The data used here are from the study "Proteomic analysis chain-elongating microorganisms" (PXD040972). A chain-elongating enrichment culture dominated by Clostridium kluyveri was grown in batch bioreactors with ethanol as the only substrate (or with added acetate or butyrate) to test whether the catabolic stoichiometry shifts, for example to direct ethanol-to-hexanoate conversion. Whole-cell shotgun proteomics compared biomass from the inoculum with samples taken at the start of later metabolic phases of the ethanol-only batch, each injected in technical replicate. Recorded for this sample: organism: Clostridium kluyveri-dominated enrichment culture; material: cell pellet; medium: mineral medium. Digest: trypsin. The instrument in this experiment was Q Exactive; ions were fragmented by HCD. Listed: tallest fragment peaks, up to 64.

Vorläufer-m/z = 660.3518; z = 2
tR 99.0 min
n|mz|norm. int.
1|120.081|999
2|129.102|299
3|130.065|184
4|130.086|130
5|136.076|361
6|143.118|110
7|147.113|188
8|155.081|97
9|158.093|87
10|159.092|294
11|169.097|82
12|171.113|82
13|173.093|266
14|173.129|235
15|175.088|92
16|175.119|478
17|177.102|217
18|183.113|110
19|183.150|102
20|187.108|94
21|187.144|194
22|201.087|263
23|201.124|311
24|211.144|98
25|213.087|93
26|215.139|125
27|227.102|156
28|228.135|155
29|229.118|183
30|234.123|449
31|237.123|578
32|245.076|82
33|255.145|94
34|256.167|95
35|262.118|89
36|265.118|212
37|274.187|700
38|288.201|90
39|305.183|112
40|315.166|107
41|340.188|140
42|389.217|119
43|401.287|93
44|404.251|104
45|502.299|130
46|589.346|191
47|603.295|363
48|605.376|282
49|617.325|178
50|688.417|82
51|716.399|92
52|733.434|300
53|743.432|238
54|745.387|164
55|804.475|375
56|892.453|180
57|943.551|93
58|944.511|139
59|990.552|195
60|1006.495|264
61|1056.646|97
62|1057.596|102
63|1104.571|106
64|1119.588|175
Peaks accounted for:
175.119,y1 +R
274.187,y2 +V
389.217,y3 +D
502.299,y4 +I
617.325,y5 +D
745.387,y6 +Q
892.453,y7 +F
1006.495,y8 +N
1119.588,y9 +L
201.124,b2 +LS
158.093,y1-NH3
183.113,b2-H2O
173.129,a2
315.166,internal SLN
120.081,Imm-F
Sequences that fit:
#1 LSLNFQDIDVR, 99%
Calculated mass: 1318.6881 Da
Mass error: +0.7 ppm
Matched intensity: 33%
Bond coverage: 9 of 10
Measured neutral mass: 1318.689 Da